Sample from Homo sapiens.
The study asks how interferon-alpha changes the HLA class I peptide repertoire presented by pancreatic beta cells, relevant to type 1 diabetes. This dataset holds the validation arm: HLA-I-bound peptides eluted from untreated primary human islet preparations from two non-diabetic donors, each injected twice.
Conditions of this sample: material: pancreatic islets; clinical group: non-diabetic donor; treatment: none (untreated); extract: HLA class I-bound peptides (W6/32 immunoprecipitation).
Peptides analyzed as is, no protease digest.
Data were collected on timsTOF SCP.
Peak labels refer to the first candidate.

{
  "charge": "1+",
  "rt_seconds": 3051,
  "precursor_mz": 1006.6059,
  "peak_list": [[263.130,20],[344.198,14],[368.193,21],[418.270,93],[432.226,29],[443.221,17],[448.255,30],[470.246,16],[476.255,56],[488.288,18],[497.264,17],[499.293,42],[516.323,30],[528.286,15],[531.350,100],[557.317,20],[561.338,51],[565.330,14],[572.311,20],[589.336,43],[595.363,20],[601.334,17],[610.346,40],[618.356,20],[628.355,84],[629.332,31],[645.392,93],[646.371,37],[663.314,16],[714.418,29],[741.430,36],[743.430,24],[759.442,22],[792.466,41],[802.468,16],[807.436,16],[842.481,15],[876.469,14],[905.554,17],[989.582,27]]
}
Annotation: 418.27 -> y4; 432.23 -> int. FNLG; 448.26 -> a4; 476.26 -> b4; 488.29 -> int. LFNL; 531.35 -> y5; 561.34 -> a5; 572.31 -> b5-NH3; 589.34 -> b5; 618.36 -> a6; 628.36 -> b6-H2O; 629.33 -> b6-NH3; 645.39 -> y6; 646.37 -> b6; 741.43 -> b7-H2O; 759.44 -> b7; 792.47 -> y7; 842.48 -> b8-H2O; 905.55 -> y8; 989.58 -> p-NH3
Best candidate: TLFNLGLTK
Conf.: 99%
Mods: none
Chemical formula: C47H79N11O13
Theoretical neutral mass: 1005.5859 Da
Error: +12.7 ppm
Organism: Homo sapiens
Neutral mass: 1005.599 Da
Order taken from the database: T8-K9